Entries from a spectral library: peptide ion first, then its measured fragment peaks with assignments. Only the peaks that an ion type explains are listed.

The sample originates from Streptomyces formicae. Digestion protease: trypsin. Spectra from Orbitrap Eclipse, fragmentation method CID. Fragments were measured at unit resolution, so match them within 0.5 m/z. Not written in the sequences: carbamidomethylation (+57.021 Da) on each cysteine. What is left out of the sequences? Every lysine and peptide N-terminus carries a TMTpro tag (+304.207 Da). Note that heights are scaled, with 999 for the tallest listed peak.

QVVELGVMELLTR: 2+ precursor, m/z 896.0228
1. 433.27: 999 [b1]
2. 502.37: 310 [y4]
3. 532.36: 370 [b2]
4. 631.53: 492 [y5 or b3]
5. 760.46: 450 [b4]
6. 873.39: 278 [b5]
7. 887.99: 379 [precursor-NH3(2+)]
8. 1031.61: 504 [y9]
9. 1160.62: 282 [y10]
10. 1259.77: 274 [y11]
11. 1358.79: 380 [y12]
Chance of being right: 99%